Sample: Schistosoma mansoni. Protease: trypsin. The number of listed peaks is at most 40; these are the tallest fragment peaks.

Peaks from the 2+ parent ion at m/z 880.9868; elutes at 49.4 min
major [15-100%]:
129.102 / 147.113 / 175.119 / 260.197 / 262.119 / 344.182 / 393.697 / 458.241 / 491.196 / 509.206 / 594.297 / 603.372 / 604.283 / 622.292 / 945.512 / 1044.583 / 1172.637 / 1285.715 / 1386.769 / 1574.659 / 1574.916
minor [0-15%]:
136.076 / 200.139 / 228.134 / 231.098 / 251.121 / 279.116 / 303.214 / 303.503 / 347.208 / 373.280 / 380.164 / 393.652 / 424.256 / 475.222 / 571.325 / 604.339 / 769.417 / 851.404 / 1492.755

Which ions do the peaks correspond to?
1172.637 is y10, 945.512 is y8, 1044.583 is y9, 1386.769 is y12, 262.119 is b3, 1285.715 is y11, 175.119 is y1, 458.241 is b5-H2O, 303.214 is y2, 571.325 is b6-H2O, 200.139 is internal QV-CO, 228.134 is internal QV, 604.339 is y5

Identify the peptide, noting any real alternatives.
{"FGGLTIQVNNLTAEKR": "very strong, 99%"}

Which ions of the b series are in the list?
b3.

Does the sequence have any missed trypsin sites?
Uncut after K15; total 1.

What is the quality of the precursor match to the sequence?
The calculated m/z comes out at 880.9863, for an error of +0.5 ppm.